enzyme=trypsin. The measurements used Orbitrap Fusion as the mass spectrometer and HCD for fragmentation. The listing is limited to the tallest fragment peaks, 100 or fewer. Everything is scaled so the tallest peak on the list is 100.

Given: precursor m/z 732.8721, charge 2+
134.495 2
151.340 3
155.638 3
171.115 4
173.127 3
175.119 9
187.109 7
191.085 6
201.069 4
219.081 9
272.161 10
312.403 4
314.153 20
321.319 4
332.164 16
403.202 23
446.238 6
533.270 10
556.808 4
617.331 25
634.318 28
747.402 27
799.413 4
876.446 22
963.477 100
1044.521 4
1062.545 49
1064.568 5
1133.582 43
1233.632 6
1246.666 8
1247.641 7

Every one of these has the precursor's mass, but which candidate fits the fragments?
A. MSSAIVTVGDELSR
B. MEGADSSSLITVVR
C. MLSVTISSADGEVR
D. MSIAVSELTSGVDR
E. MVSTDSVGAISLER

MSIAVSELTSGVDR, candidate D. Matched b and y fragment ions: 4 for A, 1 for B, 3 for C, 13 for D and 1 for E.

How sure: 99%
Annotated peaks: y1 175.119 | y4 446.238 | y5 533.270 | y6 634.318 | y7 747.402 | y8 876.446 | y9 963.477 | y10 1062.545 | y11 1133.582 | y12 1246.666 | b2 219.081 | b3 332.164 | b4 403.202 | b2-H2O 201.069 | b3-H2O 314.153 | a2 191.085 | internal-VS 187.109 | internal-SIA 272.161